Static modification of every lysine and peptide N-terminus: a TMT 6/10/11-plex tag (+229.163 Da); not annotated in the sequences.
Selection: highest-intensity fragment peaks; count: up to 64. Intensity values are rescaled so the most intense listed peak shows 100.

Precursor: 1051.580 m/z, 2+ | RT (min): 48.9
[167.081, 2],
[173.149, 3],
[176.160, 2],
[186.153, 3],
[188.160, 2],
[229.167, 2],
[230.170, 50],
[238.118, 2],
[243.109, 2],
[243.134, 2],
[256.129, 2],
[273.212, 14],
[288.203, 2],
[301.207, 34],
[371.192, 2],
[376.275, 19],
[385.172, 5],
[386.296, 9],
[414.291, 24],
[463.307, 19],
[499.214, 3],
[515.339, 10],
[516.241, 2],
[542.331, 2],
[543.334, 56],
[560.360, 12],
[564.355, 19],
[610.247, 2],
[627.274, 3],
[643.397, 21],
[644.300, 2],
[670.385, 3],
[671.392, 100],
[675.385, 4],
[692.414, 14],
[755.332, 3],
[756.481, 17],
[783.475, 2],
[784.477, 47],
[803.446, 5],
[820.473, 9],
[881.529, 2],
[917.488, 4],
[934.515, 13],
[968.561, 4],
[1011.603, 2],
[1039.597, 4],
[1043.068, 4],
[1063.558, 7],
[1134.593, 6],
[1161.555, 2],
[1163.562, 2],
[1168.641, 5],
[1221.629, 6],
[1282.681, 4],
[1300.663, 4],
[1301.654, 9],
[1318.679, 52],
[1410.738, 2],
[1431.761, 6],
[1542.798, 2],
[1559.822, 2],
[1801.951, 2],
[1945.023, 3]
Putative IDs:
* ALEQLPSAENQQTSK (0.99)
Backbone bonds with an ion: 14 of 14
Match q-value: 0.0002
Organism: Drosophila melanogaster
Measured neutral mass: 2101.145 Da
Residues whose order the peaks leave open: none
Assigned peaks:
[167.081, 2] unknown,
[173.149, 3] unknown,
[176.160, 2] unknown,
[186.153, 3] unknown,
[188.160, 2] unknown,
[229.167, 2] unknown,
[230.170, 50] tag ion,
[238.118, 2] internal PSA-H2O,
[243.109, 2] internal NQ,
[243.134, 2] internal LE,
[256.129, 2] internal PSA,
[273.212, 14] a1,
[288.203, 2] unknown,
[301.207, 34] b1,
[371.192, 2] internal LEQ,
[376.275, 19] y1,
[385.172, 5] internal PSAE,
[386.296, 9] a2,
[414.291, 24] b2,
[463.307, 19] y2,
[499.214, 3] internal PSAEN,
[515.339, 10] a3,
[516.241, 2] unknown,
[542.331, 2] unknown,
[543.334, 56] b3,
[560.360, 12] unknown,
[564.355, 19] y3,
[610.247, 2] unknown,
[627.274, 3] internal PSAENQ,
[643.397, 21] a4,
[644.300, 2] unknown,
[670.385, 3] unknown,
[671.392, 100] b4,
[675.385, 4] y4-NH3,
[692.414, 14] y4,
[755.332, 3] unknown,
[756.481, 17] a5,
[783.475, 2] unknown,
[784.477, 47] b5,
[803.446, 5] y5-NH3,
[820.473, 9] y5,
[881.529, 2] b6,
[917.488, 4] y6-NH3,
[934.515, 13] y6,
[968.561, 4] b7,
[1011.603, 2] a8,
[1039.597, 4] b8,
[1043.068, 4] prec-NH3(2+),
[1063.558, 7] y7,
[1134.593, 6] y8,
[1161.555, 2] unknown,
[1163.562, 2] unknown,
[1168.641, 5] b9,
[1221.629, 6] y9,
[1282.681, 4] b10,
[1300.663, 4] y10-H2O,
[1301.654, 9] y10-NH3,
[1318.679, 52] y10,
[1410.738, 2] b11,
[1431.761, 6] y11,
[1542.798, 2] y12-NH3,
[1559.822, 2] y12,
[1801.951, 2] y14,
[1945.023, 3] unknown

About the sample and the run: The material is from Drosophila melanogaster. Experimental condition: run type: fraction series; strain: w1118; material: thorax (skeletal muscle), male; mixed conditions: age 1 week and 8 weeks; fraction: 13. Peptides were produced with trypsin as the protease. The fragmentation method was HCD, and the measurements were made on Orbitrap Fusion.